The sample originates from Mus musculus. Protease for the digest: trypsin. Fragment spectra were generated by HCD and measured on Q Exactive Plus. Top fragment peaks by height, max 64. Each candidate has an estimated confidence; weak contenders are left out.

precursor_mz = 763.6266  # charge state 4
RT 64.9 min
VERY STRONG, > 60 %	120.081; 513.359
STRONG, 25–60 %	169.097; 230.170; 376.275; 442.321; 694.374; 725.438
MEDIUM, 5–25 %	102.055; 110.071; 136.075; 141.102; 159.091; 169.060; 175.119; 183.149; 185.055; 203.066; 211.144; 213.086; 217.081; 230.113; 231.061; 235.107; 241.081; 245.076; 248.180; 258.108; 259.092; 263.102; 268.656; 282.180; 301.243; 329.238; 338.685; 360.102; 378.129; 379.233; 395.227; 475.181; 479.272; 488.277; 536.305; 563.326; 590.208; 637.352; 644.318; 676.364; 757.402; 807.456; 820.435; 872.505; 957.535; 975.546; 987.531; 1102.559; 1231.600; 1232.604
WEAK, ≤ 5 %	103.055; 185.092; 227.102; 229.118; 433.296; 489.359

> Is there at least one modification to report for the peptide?
Yes, the peptide carries a TMT 6/10/11-plex tag on the N-terminus, carbamidomethylation on C22 and a TMT 6/10/11-plex tag on K23.

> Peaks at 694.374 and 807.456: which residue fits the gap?
Spacing 113.082 -> leucine or isoleucine (L/I), residue mass 113.084.

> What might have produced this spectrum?
1) [+229.1629]-VLAPDFDDEFDDEEPLPAIGTC[+57.0215]K[+229.1629] [0.99]

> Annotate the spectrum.
ion	m/z
E immonium	102.06
F immonium	120.08
int. AP-CO	141.10
int. AP	169.10
int. PL-CO	183.15
int. PD-CO	185.09
int. DD-CO	203.07
int. PL	211.14
int. PD	213.09
int. DE-CO	217.08
int. EP	227.10
whole tag	230.17
int. DD	231.06
int. DF-CO	235.11
int. EE-H2O	241.08
int. DE	245.08
int. EE	259.09
int. DF	263.10
y2++	268.66
int. LAP	282.18
a1	301.24
b1	329.24
y4-H2O++	338.69
int. DDE	360.10
y1	376.28
int. DFD	378.13
int. PLPA	379.23
y5-H2O++	395.23
b2	442.32
int. PDFD	475.18
y7-H2O++	479.27
y7++	488.28
b3	513.36
y2	536.31
int. PDFDD	590.21
y3	637.35
y4-H2O	676.36
y4	694.37
b5	725.44
y5	807.46
b6	872.51
y7-H2O	957.54
y7	975.55
b7	987.53
b8	1102.56
b9	1231.60
b9 iso1	1232.60

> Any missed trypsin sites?
Zero.

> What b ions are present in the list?
b1, b2, b3, b5, b6, b7, b8 and b9.

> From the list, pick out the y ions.
y1, y2, y3, y4, y5 and y7.